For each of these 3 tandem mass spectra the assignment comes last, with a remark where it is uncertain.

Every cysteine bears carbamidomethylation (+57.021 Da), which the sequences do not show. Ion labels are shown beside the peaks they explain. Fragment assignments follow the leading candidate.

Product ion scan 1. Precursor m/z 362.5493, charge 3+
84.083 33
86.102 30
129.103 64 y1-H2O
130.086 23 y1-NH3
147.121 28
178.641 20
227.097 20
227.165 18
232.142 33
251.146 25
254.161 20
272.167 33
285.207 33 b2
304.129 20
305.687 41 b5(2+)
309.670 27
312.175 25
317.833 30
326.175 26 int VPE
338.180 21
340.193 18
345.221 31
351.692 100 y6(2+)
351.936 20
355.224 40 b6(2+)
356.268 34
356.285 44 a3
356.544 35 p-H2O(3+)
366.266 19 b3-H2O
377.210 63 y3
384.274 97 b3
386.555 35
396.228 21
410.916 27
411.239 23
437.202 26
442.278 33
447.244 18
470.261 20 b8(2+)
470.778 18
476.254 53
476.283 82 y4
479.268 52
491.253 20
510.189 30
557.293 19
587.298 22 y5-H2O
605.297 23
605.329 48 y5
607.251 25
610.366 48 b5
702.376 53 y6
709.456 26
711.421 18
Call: RKVPEVTEK
Estimated probability: 0.98

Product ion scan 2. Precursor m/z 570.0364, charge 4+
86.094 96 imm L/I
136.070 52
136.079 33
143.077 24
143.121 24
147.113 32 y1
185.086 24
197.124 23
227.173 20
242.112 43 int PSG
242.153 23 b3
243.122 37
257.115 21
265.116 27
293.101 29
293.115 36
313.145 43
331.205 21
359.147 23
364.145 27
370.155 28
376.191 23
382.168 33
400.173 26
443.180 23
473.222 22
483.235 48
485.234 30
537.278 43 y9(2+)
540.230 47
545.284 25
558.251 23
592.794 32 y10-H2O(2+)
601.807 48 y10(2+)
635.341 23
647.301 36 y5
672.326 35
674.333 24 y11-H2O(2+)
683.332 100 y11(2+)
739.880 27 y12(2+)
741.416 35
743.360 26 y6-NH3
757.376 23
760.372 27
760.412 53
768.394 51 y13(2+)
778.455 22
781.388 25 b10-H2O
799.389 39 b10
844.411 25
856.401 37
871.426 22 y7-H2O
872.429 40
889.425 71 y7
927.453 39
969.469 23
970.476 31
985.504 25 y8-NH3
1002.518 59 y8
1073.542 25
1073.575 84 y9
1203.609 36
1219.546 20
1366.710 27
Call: AAVPSGASTGIYEALELRDNDK
Estimated probability: 0.90

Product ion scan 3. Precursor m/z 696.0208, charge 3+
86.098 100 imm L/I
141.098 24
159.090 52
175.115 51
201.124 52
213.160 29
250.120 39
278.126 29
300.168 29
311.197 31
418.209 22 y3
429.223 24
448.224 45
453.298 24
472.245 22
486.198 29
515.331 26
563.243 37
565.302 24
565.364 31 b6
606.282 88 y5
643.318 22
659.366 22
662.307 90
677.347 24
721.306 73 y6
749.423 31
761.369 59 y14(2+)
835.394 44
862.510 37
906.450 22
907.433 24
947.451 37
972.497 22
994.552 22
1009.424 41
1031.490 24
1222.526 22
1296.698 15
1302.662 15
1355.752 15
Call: APGIILLDEATSALDTSNER
Estimated probability: 0.60
Alternative assignments: anything else - 0.40

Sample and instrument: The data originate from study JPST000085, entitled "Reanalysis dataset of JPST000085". The material is from Homo sapiens. Proteolytic enzyme: trypsin. For these measurements the instrument was TripleTOF 5600.